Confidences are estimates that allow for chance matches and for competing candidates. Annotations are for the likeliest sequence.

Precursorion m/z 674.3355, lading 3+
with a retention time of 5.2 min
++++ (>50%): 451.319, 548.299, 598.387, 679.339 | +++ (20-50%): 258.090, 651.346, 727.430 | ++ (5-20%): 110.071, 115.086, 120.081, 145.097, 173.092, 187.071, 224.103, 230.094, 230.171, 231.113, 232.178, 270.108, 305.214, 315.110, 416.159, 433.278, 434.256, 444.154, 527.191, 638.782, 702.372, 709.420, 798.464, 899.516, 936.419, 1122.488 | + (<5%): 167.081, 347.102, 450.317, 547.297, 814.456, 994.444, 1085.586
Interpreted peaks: 120.081 is immonium F; 145.097 is internal TA-CO; 173.092 is internal TA; 187.071 is internal GE; 230.094 is internal PC[+57.0215]-CO; 258.090 is internal PC[+57.0215]; 305.214 is intact tag; 315.110 is internal PC[+57.0215]G; 347.102 is internal C[+57.0215]GE; 434.256 is b1; 444.154 is internal PC[+57.0215]GE; 451.319 is y1; 548.299 is b2; 598.387 is y2; 651.346 is a3; 679.339 is b3; 709.420 is y3-H2O; 727.430 is y3; 798.464 is y4; 899.516 is y5; 936.419 is b5; 1085.586 is y7; 1122.488 is b7
Putative IDs:
* [+304.2071]-ENMPC[+57.0215]GETAEFK[+304.2071]	very strong
Modified residues: a TMTpro tag on the N-terminus, carbamidomethylation on C5 and a TMTpro tag on K12
Formula: C74[13C]14H139N17[15N]4O28S2
Calculated monoisotopic mass: 2019.9891 Da
Precursor mass error: -2.2 ppm
Protein's organism: Homo sapiens
Measured neutral mass: 2019.985 Da

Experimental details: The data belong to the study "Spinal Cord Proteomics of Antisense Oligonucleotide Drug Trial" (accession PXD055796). The origin of the sample is Homo sapiens. Sample conditions: run type: fraction series; material: spinal cord tissue; extract: high-pH reversed-phase peptide fraction; fraction: 54. The proteins were cleaved with trypsin. Instrument used: Orbitrap Astral. Fragmentation used: HCD.